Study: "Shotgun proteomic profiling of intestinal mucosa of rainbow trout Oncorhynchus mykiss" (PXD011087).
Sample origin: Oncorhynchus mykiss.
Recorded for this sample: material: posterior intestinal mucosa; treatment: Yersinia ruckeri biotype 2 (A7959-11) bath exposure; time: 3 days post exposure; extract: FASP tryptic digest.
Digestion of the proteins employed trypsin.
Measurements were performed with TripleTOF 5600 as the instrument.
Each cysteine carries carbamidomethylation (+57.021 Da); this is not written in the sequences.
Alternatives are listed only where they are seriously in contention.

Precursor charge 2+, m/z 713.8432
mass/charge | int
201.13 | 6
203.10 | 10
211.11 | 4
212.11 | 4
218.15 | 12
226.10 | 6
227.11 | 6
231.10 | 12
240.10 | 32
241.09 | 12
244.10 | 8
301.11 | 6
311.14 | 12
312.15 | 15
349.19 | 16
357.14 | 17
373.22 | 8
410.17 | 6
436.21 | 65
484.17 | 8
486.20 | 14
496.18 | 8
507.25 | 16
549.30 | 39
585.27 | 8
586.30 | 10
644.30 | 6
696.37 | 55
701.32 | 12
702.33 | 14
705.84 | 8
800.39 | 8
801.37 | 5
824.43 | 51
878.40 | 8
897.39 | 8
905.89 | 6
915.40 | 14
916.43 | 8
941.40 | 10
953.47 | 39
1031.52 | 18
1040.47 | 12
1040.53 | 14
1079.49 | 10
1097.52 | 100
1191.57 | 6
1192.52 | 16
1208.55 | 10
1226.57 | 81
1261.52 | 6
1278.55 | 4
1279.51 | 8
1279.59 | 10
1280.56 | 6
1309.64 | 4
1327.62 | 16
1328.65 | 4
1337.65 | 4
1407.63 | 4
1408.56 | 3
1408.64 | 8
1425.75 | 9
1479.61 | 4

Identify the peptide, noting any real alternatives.
VTEGSEQFISSSR, 0.99

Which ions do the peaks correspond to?
231.10 → internal-TE
312.15 → b(3)-H2O
349.19 → y(3)
436.21 → y(4)
549.30 → y(5)
696.37 → y(6)
824.43 → y(7)
878.40 → b(8)
953.47 → y(8)
1097.52 → y(10)
1208.55 → y(11)-H2O
1226.57 → y(11)
1327.62 → y(12)

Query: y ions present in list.
y3, y4, y5, y6, y7, y8, y10, y11 and y12.